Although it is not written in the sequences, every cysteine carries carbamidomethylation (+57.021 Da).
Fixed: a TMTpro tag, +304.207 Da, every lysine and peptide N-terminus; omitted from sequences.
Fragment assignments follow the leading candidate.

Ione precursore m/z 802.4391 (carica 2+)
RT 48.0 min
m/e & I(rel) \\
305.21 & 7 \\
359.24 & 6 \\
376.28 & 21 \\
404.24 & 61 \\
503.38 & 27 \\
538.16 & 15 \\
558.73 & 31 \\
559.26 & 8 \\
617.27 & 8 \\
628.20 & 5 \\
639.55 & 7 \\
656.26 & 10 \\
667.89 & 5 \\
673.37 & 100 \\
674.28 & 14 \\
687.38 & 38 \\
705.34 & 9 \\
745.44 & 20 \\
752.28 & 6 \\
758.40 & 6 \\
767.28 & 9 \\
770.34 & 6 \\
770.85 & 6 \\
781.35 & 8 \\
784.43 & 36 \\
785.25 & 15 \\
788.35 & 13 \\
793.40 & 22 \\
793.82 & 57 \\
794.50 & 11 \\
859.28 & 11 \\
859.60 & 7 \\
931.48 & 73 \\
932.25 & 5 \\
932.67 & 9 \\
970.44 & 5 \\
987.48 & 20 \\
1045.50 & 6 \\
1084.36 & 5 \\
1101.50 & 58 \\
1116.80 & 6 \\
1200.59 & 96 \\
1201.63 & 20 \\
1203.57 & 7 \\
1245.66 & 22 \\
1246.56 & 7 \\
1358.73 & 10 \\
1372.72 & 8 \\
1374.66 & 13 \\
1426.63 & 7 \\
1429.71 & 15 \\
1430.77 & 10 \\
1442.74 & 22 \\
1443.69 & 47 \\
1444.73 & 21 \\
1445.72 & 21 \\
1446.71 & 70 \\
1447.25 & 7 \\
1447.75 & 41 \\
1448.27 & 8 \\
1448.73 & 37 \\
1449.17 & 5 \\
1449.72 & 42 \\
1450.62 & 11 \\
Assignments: [(359.24, "y3+"), (376.28, "a1+"), (404.24, "b1+"), (503.38, "b2+"), (559.26, "y5+"), (617.27, "b3+"), (656.26, "y6-NH3+"), (673.37, "y6+"), (674.28, "y6+ iso1"), (745.44, "b4+"), (770.34, "y7-H2O+"), (788.35, "y7+"), (793.82, "parent-H2O++"), (859.28, "y8+"), (931.48, "b6+"), (970.44, "y9-NH3+"), (987.48, "y9+"), (1045.50, "b7+"), (1101.50, "y10+"), (1200.59, "y11+"), (1201.63, "y11+ iso1"), (1245.66, "b9+"), (1246.56, "b9+ iso1"), (1358.73, "b10+"), (1429.71, "b11+"), (1430.77, "b11+ iso1")]
Likeliest peptide: VVNQADNAEIAR (98%)
Modifications: only the fixed ones
Molecular formula: C61[13C]7H115N19[15N]2O23
Calculated monoisotopic mass: 1602.8650 Da
Precursor error: -0.9 ppm
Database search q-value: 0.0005
Organism: Streptomyces formicae
Measured neutral mass: 1602.864 Da

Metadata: The sample was prepared from Streptomyces formicae. Recorded for this sample: material: whole-cell biomass; medium: SFM agar; time: 5 days growth. The protein sample was treated with trypsin for digestion. Mass spectrometer Orbitrap Eclipse, fragmentation CID. Expect fragment mass errors of up to 0.5 m/z.